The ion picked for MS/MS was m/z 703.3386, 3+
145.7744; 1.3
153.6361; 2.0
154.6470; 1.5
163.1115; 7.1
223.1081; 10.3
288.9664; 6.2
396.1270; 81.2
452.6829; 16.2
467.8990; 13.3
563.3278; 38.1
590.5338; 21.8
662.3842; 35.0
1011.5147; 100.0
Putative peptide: SYSNNPSSFISDFVTAMIK
Est. probability: 60%
Other candidates: something else, probability 40%
Annotation:
a2 223.1081
y5 563.3278
y6 662.3842
y9 1011.5147

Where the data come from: Peptides were generated by digestion with trypsin. Measurements were performed with Q Exactive as the instrument.